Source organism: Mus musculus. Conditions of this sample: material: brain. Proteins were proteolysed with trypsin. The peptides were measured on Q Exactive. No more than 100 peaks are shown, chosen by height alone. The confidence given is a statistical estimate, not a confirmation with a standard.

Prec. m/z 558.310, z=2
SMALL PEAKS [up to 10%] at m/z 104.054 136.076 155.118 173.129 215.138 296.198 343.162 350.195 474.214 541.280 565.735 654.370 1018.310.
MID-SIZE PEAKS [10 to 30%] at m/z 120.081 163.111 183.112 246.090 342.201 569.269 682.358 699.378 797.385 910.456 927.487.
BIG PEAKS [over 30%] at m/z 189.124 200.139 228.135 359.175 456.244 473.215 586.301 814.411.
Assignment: NIMNLIDIVA
Reliability: 35%
Alternatives: NIMNIIDLVA (30%); NIMNIIDIVA (30%)
Neutral mass: 1114.605 Da
Peaks accounted for for the leading candidate: immonium M = 104.05 | y2 = 189.12 | a2 = 200.14 | b2 = 228.14 | MN internal = 246.09 | LID internal = 342.20 | b3 = 359.18 | NLID internal = 456.24 | b4 = 473.22 | b4 13C = 474.21 | b5-NH3 = 569.27 | b5 = 586.30 | b6-NH3 = 682.36 | b6 = 699.38 | b7-NH3 = 797.39 | b7 = 814.41 | b8-NH3 = 910.46 | b8 = 927.49